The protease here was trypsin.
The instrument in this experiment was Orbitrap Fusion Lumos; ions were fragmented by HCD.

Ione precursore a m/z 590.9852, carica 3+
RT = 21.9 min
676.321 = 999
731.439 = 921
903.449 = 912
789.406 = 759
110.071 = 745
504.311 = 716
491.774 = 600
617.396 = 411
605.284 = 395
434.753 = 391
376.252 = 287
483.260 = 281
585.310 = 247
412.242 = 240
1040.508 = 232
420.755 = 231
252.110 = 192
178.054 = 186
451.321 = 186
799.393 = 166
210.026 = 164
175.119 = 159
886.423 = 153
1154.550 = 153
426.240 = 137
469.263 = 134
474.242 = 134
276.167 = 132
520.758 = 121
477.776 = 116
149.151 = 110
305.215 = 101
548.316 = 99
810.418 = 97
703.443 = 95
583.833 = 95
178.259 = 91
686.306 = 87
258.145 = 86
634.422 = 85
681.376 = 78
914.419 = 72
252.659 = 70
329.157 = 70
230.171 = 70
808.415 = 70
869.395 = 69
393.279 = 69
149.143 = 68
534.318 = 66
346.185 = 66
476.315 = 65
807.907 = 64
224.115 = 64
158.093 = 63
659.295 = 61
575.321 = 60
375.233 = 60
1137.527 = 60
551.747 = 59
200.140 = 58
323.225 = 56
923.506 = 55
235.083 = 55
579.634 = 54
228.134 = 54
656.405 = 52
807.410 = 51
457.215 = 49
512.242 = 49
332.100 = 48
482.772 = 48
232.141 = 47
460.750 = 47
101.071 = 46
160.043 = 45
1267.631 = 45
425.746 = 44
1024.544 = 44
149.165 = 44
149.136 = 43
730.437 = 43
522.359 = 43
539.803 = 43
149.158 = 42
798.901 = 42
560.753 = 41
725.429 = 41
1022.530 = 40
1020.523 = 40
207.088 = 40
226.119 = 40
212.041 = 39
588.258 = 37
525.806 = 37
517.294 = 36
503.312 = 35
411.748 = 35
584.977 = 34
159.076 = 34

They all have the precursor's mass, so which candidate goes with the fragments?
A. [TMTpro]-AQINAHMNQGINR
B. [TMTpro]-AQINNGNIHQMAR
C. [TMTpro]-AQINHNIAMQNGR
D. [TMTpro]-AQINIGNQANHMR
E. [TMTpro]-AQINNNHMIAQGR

Choice C, [TMTpro]-AQINHNIAMQNGR. Number of matched b and y ions: 10 for A, 10 for B, 20 for C, 10 for D and 11 for E.

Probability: 0.99
Annotation: 175.119 [y1], 232.141 [y2], 346.185 [y3], 474.242 [y4], 605.284 [y5], 676.321 [y6], 789.406 [y7], 903.449 [y8], 1040.508 [y9], 520.758 [y9 2+], 1154.550 [y10], 1267.631 [y11], 376.252 [b1], 504.311 [b2], 617.396 [b3], 731.439 [b4], 434.753 [b5 2+], 491.774 [b6 2+], 548.316 [b7 2+], 583.833 [b8 2+], 158.093 [y1-NH3], 329.157 [y3-NH3], 457.215 [y4-NH3], 588.258 [y5-NH3], 659.295 [y6-NH3], 886.423 [y8-NH3], 512.242 [y9-NH3 2+], 1137.527 [y10-NH3], 425.746 [b5-H2O 2+], 426.240 [b5-NH3 2+], 482.772 [b6-H2O 2+], 483.260 [b6-NH3 2+], 539.803 [b7-NH3 2+], 575.321 [b8-NH3 2+], 476.315 [a2], 703.443 [a4], 584.977 [parent-H2O 3+], 585.310 [parent-NH3 3+], 200.140 [internal IN-CO], 224.115 [internal NH-CO], 228.134 [internal IN], 252.110 [internal NH], 101.071 [imm(Q)], 110.071 [imm(H)], 305.215 [intact tag]